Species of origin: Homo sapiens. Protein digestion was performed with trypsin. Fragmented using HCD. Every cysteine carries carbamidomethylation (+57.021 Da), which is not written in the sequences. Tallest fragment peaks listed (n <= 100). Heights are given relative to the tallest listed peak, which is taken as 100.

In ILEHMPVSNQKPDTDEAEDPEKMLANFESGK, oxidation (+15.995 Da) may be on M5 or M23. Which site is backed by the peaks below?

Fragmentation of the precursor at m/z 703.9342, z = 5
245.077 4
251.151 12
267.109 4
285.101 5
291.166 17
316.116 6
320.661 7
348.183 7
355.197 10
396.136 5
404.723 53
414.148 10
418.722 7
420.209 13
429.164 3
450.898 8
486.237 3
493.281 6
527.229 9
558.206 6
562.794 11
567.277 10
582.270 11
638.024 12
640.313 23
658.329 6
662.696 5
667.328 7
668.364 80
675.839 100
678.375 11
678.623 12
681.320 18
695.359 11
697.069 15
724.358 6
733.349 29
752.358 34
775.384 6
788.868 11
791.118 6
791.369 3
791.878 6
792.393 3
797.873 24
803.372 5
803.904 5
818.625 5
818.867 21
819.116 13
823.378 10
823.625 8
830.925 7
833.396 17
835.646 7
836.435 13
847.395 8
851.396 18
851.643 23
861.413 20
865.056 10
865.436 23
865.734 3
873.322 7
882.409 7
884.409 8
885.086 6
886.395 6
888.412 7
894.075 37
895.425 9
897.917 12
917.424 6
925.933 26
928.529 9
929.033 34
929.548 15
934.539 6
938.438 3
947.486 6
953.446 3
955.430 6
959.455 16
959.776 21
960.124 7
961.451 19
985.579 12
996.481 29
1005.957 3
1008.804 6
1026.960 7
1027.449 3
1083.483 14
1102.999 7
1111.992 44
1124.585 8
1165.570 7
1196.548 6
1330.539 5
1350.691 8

Localization to M5 is in line with y12++ at 675.839, y24+++ at 894.075 and y20++ at 1111.992; localization to M23 is not. Position of the modification: M5. Written out: ILEHM(ox)PVSNQKPDTDEAEDPEKMLANFESGK.

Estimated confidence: 0.99
Fragment assignments: 291.166 y3, 420.209 y4, 567.277 y5, 681.320 y6, 752.358 y7, 865.436 y8, 996.481 y9, 1124.585 y10, 562.794 y10++, 1350.691 y12, 675.839 y12++, 450.898 y12+++, 733.349 y13++, 797.873 y14++, 833.396 y15++, 897.917 y16++, 955.430 y17++, 1005.957 y18++, 1111.992 y20++, 865.056 y23+++, 894.075 y24+++, 959.455 y26+++, 493.281 b4, 640.313 b5, 320.661 b5++, 836.435 b7, 418.722 b7++, 1165.570 b10, 803.904 b14++, 861.413 b15++, 925.933 b16++, 961.451 b17++, 1083.483 b19++, 1196.548 b21++, 884.409 b23+++, 667.328 y12-NH3++, 724.358 y13-H2O++, 788.868 y14-H2O++, 1102.999 y20-H2O++, 917.424 b16-NH3++, 245.077 internal DE, 267.109 internal EH, 285.101 internal HM(ox), 316.116 internal DEA, 355.197 internal PEK, 396.136 internal EHM(ox)-H2O, 414.148 internal EHM(ox), 429.164 internal PDTD, 486.237 internal PEKM, 527.229 internal LEHM(ox), 558.206 internal PDTDE